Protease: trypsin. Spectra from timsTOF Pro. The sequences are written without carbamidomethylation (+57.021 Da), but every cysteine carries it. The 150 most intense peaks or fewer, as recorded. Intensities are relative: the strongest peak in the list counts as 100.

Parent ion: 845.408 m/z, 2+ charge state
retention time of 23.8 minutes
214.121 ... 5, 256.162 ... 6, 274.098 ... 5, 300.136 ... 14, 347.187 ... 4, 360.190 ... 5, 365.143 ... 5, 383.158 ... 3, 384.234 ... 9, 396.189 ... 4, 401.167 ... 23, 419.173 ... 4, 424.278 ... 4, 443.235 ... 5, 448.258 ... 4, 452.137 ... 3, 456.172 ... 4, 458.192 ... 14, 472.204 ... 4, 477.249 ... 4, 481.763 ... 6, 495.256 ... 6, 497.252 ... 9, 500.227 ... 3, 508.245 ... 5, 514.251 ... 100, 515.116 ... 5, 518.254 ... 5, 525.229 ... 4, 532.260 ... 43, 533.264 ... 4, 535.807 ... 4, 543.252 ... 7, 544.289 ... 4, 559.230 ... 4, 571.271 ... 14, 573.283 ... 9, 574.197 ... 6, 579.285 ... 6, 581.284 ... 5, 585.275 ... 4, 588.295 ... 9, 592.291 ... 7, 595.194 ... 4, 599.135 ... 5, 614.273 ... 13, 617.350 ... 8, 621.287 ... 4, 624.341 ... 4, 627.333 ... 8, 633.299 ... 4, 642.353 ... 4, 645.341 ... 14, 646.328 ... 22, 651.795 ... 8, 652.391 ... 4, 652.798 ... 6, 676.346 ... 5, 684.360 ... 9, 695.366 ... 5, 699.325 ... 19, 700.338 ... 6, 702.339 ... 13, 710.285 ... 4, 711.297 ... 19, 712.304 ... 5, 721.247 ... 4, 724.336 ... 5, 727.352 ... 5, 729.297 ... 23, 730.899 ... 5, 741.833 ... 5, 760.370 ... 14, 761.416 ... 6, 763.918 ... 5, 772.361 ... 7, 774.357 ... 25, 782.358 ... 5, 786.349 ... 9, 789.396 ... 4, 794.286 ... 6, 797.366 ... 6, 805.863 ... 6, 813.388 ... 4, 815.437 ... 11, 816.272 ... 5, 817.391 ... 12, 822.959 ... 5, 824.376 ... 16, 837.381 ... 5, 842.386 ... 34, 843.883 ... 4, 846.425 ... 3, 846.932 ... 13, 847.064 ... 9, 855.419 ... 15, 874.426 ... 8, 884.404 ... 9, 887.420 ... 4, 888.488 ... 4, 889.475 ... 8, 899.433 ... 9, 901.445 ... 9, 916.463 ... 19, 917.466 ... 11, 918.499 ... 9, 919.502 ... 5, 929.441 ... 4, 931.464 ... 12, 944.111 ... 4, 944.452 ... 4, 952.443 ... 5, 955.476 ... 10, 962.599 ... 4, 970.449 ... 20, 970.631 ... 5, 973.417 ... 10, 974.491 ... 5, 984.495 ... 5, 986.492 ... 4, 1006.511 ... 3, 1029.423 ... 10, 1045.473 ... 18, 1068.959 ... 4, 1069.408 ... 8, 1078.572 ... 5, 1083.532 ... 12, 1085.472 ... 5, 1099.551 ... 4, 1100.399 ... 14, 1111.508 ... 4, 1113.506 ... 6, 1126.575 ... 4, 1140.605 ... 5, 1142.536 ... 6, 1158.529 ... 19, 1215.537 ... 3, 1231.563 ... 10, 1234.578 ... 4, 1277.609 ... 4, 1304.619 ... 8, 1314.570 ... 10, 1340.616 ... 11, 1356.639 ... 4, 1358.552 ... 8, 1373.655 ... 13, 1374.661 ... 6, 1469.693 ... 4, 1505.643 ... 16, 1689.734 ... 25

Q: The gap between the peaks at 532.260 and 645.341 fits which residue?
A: Gap of 113.081 observed, consistent with residue mass 113.084 for leucine or isoleucine (L/I).

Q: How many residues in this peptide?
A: The peptide is 17 residues long.

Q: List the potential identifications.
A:
1. DTTTIIDGVGEEAAIQG (prob. 99%)

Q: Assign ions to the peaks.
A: b5-H2O = 514.251, b5 = 532.260, y8 = 774.357, b4-H2O = 401.167, b9 = 916.463, y7-H2O = 699.325, y11 = 1045.473, y9-H2O = 855.419, b6 = 645.341, y6-NH3 = 571.271, b7 = 760.370, b14 = 1373.655, b8 = 817.391, b9 iso1 = 917.466, b10-H2O = 955.476, b12 = 1231.563, y6 = 588.295, b6-H2O = 627.333, a6 = 617.350, b14 iso1 = 1374.661, internal AAI = 256.162, a8 = 789.396, b4 = 419.173, b5 iso1 = 533.264